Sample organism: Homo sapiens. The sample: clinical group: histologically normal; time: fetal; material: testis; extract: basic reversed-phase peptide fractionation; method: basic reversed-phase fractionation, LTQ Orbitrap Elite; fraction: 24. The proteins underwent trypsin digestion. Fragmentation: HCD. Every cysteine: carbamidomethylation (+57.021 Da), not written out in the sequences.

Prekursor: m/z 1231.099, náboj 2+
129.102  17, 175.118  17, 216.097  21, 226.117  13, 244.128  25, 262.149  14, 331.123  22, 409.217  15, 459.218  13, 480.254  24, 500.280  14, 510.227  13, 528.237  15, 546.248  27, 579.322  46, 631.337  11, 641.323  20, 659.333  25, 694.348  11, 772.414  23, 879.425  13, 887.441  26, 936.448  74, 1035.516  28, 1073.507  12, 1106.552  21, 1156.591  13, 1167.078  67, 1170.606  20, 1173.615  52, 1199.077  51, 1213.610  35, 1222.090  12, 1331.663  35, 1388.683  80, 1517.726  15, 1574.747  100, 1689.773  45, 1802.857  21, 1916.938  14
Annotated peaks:
y1: 175.118
y2: 262.149
y3: 409.217
y4: 480.254
y5: 579.322
y6: 694.348
y8: 879.425
y9: 936.448
y10: 1035.516
y11: 1106.552
y13: 1331.663
y14: 1388.683
y15: 1517.726
y16: 1574.747
y17: 1689.773
y18: 1802.857
b2: 216.097
b3: 331.123
b4: 459.218
b5: 546.248
b6: 659.333
b7: 772.414
b8: 887.441
b10: 1073.507
b5-H2O: 528.237
b6-H2O: 641.323
a6: 631.337
precursor-H2O^2+: 1222.090
internal-PQ: 226.117
internal-DK: 244.128
Rank 1: SQDKSLLDGEGPQAVGGQDVAFSR - high
Elemental formula: C103H165N31O39
Calculated mass: 2460.1881 Da
Share of listed intensity explained: 74%
Taxon: Homo sapiens
Measured neutral mass: 2460.183 Da